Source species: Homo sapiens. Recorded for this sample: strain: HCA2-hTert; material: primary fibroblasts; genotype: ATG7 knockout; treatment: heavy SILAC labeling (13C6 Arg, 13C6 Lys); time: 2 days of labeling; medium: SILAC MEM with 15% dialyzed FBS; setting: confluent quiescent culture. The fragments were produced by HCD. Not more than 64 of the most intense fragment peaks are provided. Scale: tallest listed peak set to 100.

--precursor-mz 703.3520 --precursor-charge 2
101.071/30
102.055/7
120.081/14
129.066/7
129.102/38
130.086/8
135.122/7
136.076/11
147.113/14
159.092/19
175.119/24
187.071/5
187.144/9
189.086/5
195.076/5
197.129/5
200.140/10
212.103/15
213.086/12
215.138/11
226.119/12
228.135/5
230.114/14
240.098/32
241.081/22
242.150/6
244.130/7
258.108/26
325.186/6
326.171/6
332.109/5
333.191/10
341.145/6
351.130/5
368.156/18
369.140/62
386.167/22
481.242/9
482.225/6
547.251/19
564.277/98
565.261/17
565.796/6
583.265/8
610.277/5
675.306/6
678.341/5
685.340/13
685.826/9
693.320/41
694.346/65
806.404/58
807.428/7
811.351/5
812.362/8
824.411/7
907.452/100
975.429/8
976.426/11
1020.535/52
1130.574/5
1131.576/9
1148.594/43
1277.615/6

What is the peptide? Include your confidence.
QEQLTLEPYER
P(correct): 99%

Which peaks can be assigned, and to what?
101.07 a1 | 102.06 E immonium | 136.08 Y immonium | 175.12 y1 | 187.14 int(LT-28) | 197.13 int(LT-18) | 215.14 int(LT) | 230.11 a2 | 240.10 b2-18 | 241.08 b2-17 | 242.15 int(QL) | 258.11 b2 | 368.16 b3-18 | 369.14 b3-17 | 386.17 b3 | 481.24 b4-18 | 482.23 b4-17 | 547.25 y4-17 | 564.28 y4 | 565.80 y9-18^2 | 675.31 y5-18 | 693.32 y5 | 694.35 prec-18^2 | 806.40 y6 | 824.41 b7-18 | 907.45 y7 | 1020.54 y8 | 1130.57 y9-18 | 1131.58 y9-17 | 1148.59 y9

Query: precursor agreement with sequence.
Theory gives m/z 703.3515; the error is then +0.7 ppm.

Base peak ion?
m/z 907.452 is y7: the last 7 residues (TLEPYER), charge 1+.